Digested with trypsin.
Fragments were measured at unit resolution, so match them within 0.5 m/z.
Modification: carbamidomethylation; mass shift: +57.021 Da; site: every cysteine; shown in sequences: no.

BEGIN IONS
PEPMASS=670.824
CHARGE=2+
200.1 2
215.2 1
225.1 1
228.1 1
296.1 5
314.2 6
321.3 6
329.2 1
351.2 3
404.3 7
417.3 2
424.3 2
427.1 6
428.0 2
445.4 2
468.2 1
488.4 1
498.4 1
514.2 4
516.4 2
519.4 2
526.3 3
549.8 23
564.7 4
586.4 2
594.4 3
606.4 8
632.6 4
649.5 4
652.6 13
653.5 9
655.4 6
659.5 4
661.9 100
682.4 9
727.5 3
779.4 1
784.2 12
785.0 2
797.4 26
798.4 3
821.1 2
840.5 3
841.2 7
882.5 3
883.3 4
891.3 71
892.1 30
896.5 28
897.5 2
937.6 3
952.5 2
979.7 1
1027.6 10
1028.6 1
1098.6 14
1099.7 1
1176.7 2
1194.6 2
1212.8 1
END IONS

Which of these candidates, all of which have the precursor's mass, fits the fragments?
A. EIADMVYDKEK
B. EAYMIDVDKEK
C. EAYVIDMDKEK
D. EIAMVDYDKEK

The peptide is EIAMVDYDKEK (D).

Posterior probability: 99%
Ion assignments: 404.3 (y3 +KEK), 519.4 (y4 +D), 682.4 (y5 +Y), 797.4 (y6 +D), 896.5 (y7 +V), 1027.6 (y8 +M), 514.2 (y8++), 1098.6 (y9 +A), 549.8 (y9++), 606.4 (y10++ +I), 314.2 (b3 +EIA), 659.5 (b6 +MVD), 937.6 (b8 +YD), 1194.6 (b10 +KE), 296.1 (b3-H2O), 427.1 (b4-H2O), 526.3 (b5-H2O), 1176.7 (b10-H2O), 215.2 (a2), 661.9 (prec-H2O++), 428.0 (b4-H2O isotope), 798.4 (y6 isotope), 897.5 (y7 isotope), 1028.6 (y8 isotope), 1099.7 (y9 isotope)